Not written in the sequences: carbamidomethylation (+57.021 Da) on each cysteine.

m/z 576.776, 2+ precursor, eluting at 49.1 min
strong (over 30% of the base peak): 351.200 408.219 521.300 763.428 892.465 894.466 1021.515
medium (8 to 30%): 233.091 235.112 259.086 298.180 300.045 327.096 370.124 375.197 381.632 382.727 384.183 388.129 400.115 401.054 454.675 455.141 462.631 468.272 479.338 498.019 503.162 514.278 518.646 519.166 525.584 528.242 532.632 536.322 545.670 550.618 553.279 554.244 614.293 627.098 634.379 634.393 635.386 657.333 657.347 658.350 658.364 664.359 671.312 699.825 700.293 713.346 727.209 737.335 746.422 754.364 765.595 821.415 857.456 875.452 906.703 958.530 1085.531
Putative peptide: MEEEILGFGK, near certain
PTMs: none
Elemental formula: C51H81N11O17S
Intensity explained: 42%
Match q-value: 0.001
Precursor neutral mass: 1151.537 Da
Marked peaks:
- 351.200: y3
- 408.219: y4
- 521.300: y5
- 634.393: y6
- 763.428: y7
- 892.465: y8
- 1021.515: y9
- 519.166: b4
- 875.452: y8-NH3
- 233.091: a2
- 370.124: internal EEE-H2O
- 375.197: internal LGFG
- 388.129: internal EEE

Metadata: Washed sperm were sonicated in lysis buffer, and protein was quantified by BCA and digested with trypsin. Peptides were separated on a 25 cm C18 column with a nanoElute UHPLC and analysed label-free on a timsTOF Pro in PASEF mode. Recorded for this sample: organism: Macaca fascicularis; material: sperm. Proteins were cut into peptides with trypsin. MS/MS acquired on timsTOF Pro.